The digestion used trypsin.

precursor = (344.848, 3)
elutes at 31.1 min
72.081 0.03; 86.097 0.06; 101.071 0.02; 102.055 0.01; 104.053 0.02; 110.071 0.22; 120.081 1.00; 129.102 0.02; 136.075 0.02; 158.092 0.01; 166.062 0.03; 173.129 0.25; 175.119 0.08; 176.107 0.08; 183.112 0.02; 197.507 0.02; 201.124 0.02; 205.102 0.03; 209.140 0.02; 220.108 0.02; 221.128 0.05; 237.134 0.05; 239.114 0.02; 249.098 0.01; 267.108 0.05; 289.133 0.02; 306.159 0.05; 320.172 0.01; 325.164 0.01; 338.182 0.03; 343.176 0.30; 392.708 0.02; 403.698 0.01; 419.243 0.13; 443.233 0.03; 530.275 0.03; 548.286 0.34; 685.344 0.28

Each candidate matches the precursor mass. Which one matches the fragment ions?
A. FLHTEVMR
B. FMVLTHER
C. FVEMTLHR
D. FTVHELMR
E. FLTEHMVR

The answer is D.

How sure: 99%
Identified fragments: 175.119 (y(1)); 306.159 (y(2)); 419.243 (y(3)); 548.286 (y(4)); 685.344 (y(5)); 343.176 (y(5)++); 392.708 (y(6)++); 443.233 (y(7)++); 158.092 (y(1)-NH3); 289.133 (y(2)-NH3); 530.275 (y(4)-H2O); 221.128 (a(2)); 173.129 (int TV-CO); 183.112 (int TV-H2O); 201.124 (int TV); 209.140 (int VH-CO); 237.134 (int VH); 239.114 (int HE-CO); 249.098 (int HE-H2O); 267.108 (int HE); 320.172 (int TVH-H2O); 338.182 (int TVH); 72.081 (immonium V); 86.097 (immonium L/I); 102.055 (immonium E); 104.053 (immonium M); 110.071 (immonium H); 120.081 (immonium F)